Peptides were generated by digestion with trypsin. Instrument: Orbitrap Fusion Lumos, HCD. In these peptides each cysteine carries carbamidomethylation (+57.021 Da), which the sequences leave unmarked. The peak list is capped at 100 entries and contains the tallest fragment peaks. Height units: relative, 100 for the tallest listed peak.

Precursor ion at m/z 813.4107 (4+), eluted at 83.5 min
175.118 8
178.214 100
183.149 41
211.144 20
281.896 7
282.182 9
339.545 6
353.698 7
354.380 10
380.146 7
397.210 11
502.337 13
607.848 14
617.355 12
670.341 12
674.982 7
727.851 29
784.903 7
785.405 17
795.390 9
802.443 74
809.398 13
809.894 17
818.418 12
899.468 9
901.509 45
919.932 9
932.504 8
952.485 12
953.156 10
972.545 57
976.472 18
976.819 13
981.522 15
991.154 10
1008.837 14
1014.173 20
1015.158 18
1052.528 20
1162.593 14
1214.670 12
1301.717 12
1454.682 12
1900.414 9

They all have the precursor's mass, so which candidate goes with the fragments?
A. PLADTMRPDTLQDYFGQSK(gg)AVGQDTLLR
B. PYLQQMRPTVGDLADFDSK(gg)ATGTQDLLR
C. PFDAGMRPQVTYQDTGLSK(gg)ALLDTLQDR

Answer: A

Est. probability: 99%
Labelled peaks: y1 at 175.12 | a2 at 183.15 | b2 at 211.14 | b3 at 282.18 | b4 at 397.21 | y4 at 502.34 | y10++ at 607.85 | y5 at 617.36 | b12++ at 670.34 | b13++ at 727.85 | b7 at 785.41 | y7 at 802.44 | b14++ at 809.40 | b14++ iso1 at 809.89 | y8 at 901.51 | y9 at 972.55 | y26+++ at 1014.17 | y10 at 1214.67 | y11 at 1301.72 | b13 at 1454.68